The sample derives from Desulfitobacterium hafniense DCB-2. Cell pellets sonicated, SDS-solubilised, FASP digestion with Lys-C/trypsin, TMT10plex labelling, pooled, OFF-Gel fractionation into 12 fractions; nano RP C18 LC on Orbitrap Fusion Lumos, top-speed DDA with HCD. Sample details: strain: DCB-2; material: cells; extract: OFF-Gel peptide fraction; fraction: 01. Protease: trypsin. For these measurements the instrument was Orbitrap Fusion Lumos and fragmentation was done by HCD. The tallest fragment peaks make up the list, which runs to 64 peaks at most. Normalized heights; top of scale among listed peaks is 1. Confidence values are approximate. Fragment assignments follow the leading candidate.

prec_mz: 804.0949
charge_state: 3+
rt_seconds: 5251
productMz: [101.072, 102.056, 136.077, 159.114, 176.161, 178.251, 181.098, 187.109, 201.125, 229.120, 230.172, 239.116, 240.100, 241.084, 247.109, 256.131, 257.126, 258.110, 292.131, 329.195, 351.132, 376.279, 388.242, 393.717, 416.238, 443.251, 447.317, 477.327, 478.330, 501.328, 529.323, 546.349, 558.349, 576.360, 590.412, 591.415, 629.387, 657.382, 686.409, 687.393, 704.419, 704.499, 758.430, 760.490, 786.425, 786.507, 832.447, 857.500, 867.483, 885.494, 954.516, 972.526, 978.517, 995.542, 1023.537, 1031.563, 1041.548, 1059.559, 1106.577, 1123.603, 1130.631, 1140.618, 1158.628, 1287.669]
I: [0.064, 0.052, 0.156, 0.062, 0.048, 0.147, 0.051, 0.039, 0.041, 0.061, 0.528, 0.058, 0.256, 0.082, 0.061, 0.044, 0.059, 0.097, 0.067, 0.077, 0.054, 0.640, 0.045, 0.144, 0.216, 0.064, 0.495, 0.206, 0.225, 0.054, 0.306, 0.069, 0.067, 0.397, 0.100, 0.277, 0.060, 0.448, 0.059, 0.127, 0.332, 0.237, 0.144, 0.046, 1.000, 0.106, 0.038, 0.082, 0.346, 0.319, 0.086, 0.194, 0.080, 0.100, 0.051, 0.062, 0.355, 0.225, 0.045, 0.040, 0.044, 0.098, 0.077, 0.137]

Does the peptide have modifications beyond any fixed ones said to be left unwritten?
Yes. Reportable: a TMT 6/10/11-plex tag on the N-terminus and a TMT 6/10/11-plex tag on K17.

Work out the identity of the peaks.
- 376.279: y1
- 447.317: y2
- 576.360: y3
- 704.419: y4
- 867.483: y5
- 995.542: y6
- 1123.603: y7
- 416.238: b2
- 529.323: b3
- 657.382: b4
- 786.425: b5
- 885.494: b6
- 972.526: b7
- 1059.559: b8
- 1158.628: b9
- 1287.669: b10
- 558.349: y3-H2O
- 686.409: y4-H2O
- 687.393: y4-NH3
- 978.517: y6-NH3
- 1106.577: y7-NH3
- 954.516: b7-H2O
- 1041.548: b8-H2O
- 1140.618: b9-H2O
- 388.242: a2
- 501.328: a3
- 629.387: a4
- 758.430: a5
- 857.500: a6
- 1031.563: a8
- 1130.631: a9
- 159.114: internal-VS-CO
- 187.109: internal-VS
- 201.125: internal-EV-CO
- 229.120: internal-EV
- 240.100: internal-QE-H2O
- 257.126: internal-QQ
- 258.110: internal-QE
- 292.131: internal-QY
- 101.072: immonium Q
- 102.056: immonium E
- 136.077: immonium Y
- 230.172: whole tag

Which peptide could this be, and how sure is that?
1) (tmt)-GELQEVSSVEQQYQEAK(tmt) (prob. 99%)

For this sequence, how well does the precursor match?
The calculated m/z equals 804.0883; accordingly, the error equals +8.3 ppm.

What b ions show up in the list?
b2, b3, b4, b5, b6, b7, b8, b9 and b10.